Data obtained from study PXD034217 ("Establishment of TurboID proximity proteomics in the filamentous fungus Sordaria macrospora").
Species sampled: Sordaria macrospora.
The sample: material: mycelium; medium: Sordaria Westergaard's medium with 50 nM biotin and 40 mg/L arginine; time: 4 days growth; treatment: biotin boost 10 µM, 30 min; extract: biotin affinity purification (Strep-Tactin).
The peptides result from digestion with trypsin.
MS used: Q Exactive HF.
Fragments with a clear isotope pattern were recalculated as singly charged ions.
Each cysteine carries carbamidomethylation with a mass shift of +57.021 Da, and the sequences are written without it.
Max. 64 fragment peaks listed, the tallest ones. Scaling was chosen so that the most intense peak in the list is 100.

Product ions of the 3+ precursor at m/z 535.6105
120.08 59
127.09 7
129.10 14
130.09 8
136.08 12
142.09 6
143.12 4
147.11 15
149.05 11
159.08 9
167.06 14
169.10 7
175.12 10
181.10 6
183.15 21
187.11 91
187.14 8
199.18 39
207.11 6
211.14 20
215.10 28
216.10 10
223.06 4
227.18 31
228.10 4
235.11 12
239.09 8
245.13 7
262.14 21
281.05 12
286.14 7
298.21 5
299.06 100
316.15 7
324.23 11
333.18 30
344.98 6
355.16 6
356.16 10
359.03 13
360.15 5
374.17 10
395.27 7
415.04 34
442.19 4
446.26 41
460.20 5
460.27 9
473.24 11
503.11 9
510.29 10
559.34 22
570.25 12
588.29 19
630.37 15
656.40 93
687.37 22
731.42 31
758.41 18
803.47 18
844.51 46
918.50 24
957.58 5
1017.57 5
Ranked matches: {"DVTGSQVDFPIIADK": "99%"}
Modified residues: none
Elemental formula: C71H113N17O25
Calculated mass: 1603.8094 Da
Precursor error: +0.2 ppm
Intensity explained: 59%
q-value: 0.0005
Taxon: Sordaria macrospora
Precursor neutral mass: 1603.810 Da
Residues whose order the peaks leave open: D1-V2, G4-S5
Fragment ions: 147.11 = y1+ | 262.14 = y2+ | 333.18 = y3+ | 446.26 = y4+ | 559.34 = y5+ | 656.40 = y6+ | 803.47 = y7+ | 918.50 = y8+ | 1017.57 = y9+ | 215.10 = b2+ | 316.15 = b3+ | 460.20 = b5+ | 129.10 = y1-H2O+ | 130.09 = y1-NH3+ | 355.16 = b4-H2O+ | 442.19 = b5-H2O+ | 570.25 = b6-H2O+ | 187.11 = a2+ | 159.08 = int. TG | 183.15 = int. PI-CO | 199.18 = int. II-CO | 211.14 = int. PI | 216.10 = int. SQ | 227.18 = int. II | 245.13 = int. FP | 324.23 = int. PII | 360.15 = int. DFP | 374.17 = int. TGSQ | 395.27 = int. PIIA | 473.24 = int. DFPI | 510.29 = int. PIIAD | 120.08 = immonium F